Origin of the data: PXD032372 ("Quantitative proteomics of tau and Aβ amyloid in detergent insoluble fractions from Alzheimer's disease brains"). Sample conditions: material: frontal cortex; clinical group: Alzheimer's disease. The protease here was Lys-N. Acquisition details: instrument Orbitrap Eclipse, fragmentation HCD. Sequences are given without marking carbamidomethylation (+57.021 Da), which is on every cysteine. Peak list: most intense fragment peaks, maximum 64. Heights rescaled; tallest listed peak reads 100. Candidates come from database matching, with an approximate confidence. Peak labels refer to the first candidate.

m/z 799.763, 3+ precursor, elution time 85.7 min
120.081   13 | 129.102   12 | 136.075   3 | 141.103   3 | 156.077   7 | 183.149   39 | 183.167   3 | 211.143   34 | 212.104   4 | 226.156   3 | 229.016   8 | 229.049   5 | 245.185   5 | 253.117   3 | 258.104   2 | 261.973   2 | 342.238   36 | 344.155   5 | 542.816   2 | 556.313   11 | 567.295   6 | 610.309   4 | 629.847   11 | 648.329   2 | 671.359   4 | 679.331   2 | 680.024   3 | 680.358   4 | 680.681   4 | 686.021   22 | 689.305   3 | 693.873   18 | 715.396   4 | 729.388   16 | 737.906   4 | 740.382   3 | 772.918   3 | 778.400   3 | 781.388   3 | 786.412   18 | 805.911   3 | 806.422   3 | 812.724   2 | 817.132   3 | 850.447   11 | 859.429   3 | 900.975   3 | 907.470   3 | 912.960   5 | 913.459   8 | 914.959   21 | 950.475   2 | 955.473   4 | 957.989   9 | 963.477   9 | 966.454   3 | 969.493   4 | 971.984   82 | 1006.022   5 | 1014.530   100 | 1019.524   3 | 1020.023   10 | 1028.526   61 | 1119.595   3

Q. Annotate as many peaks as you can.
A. 971.984: b17^2; 1028.526: b18^2; 183.149: int. LP-CO; 342.238: y3; 211.143: int. LP; 914.959: b16^2; 786.412: b14^2; 693.873: b12^2; 729.388: b13^2; 120.081: Imm-F; 850.447: b15^2; 629.847: b11^2; 556.313: b10^2; 1020.023: b18-NH3^2; 963.477: b17-NH3^2; 245.185: y2; 671.359: b6; 1019.524: b18-H2O^2

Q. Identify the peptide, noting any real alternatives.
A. RIAGLCNRAVFQANQENLPIL
P(correct): 99%